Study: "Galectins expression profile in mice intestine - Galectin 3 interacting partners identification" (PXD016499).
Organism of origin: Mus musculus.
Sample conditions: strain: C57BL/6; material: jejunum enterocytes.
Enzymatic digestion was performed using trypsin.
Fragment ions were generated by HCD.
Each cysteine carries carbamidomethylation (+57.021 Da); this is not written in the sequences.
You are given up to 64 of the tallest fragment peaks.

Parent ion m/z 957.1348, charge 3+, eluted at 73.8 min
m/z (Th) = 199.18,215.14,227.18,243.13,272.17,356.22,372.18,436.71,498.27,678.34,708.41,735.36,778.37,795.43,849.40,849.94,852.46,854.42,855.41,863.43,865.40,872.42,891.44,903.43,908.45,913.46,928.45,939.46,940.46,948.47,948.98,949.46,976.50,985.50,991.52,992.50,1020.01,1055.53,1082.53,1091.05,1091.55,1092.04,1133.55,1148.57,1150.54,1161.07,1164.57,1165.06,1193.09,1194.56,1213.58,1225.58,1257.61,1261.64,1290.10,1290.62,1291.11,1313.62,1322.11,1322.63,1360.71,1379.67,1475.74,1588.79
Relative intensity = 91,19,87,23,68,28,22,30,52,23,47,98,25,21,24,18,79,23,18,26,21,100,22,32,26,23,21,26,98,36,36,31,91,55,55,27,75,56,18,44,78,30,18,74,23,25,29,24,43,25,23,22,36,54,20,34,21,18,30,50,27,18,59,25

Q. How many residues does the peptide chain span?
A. 25 residues.

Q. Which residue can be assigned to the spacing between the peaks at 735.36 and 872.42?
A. Difference 137.06, in line with histidine (H) (residue mass 137.06).

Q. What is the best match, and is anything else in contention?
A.
1. ILEEGM(+15.99)AASPEHIDVIYLHGYGWPR (0.99)

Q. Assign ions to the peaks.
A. a2 = 199.18, int(LE-CO) = 215.14, b2 = 227.18, int(LE) = 243.13, y2 = 272.17, b3 = 356.22, int(LEE) = 372.18, y7(2+) = 436.71, y5 = 678.34, y6 = 735.36, b9-CH4SO = 854.42, y14(2+) = 863.43, y7 = 872.42, y16(2+) = 976.50, y8 = 985.50, y17(2+) = 1020.01, y18(2+) = 1055.53, y19-NH3(2+) = 1082.53, y19(2+) = 1091.05, y19(2+) isotope = 1091.55, y9 = 1148.57, y21-CH4SO(2+) = 1161.07, y20(2+) = 1164.57, y21(2+) = 1193.09, y22(2+) = 1257.61, y10 = 1261.64, b23-H2O(2+) = 1290.62, y23(2+) = 1322.11, y11 = 1360.71, y12 = 1475.74

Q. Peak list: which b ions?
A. b2 and b3.

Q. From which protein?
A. Peroxisomal bifunctional enzyme (Ehhadh, Q9DBM2), residues 629 to 653.